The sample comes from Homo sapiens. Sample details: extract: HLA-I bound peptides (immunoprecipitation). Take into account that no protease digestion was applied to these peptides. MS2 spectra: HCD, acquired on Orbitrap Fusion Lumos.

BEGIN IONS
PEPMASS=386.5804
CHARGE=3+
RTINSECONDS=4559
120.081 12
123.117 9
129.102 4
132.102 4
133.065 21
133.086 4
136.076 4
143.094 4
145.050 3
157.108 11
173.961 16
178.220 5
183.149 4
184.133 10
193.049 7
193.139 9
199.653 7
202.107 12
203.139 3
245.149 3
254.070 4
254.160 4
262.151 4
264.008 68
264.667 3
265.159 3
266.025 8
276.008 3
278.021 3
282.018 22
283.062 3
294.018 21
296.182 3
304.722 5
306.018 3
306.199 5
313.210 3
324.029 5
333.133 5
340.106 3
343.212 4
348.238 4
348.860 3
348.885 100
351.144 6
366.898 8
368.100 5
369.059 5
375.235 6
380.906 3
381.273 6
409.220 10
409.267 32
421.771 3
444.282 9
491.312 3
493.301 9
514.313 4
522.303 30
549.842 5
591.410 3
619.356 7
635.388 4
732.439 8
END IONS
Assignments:
132.102 → y(1) +L
375.235 → y(3) +SR
522.303 → y(4) +F
635.388 → y(5) +I
732.439 → y(6) +P
313.210 → b(2) +RR
157.108 → b(2)^2
296.182 → b(2)-NH3
409.267 → b(3)-NH3
380.906 → precursor-NH3^3
120.081 → imm(F)
ID: RRLPIFSRL (confidence 0.99)
Elemental formula: C53H92N18O11
Intensity explained: 19%
Backbone bonds with an ion: 6 of 8
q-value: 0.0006
Observed mass: 1156.719 Da